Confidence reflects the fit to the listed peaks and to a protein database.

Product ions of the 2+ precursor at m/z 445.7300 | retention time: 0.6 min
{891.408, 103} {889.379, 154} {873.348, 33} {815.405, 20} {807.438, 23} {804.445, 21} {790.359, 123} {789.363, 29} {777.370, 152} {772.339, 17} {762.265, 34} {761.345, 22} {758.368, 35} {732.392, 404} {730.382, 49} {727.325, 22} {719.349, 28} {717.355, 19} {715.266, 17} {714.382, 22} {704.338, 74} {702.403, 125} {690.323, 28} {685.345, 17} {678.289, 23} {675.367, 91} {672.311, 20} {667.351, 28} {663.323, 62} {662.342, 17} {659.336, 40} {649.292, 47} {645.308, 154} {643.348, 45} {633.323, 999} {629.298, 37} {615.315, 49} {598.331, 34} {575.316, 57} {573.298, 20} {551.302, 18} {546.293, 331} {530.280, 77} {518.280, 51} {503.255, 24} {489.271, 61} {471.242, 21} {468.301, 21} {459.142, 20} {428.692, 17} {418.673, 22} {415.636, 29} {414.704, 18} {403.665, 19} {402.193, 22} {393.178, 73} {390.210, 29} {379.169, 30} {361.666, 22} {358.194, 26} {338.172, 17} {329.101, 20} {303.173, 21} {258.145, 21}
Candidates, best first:
* SAVSGVQSR: 98%
Modified residues: none | Molecular formula: C35H63N13O14 | Error: -18.3 ppm | Explained intensity: 45% | Bonds covered: 5 of 8 | Source protein: Major facilitator superfamily (MFS) profile domain-containing protein (PDIGIT_LOCUS2717, A0A9W4XIF9) | Observed mass: 889.445 Da
Peak assignments: {"390.210": "y3 +QSR", "489.271": "y4 +V", "546.293": "y5 +G", "633.323": "y6 +S", "732.392": "y7 +V", "258.145": "b3 +SAV", "402.193": "b5 +SG", "615.315": "y6-H2O", "714.382": "y7-H2O"}

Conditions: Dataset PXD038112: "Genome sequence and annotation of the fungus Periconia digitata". Species sampled: Periconia digitata. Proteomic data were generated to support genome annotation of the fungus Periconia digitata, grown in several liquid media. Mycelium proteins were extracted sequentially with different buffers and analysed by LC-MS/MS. Sample conditions: strain: Y3 (CNCM I-4278); material: mycelium. Digestion was done with trypsin. Measured on timsTOF Pro.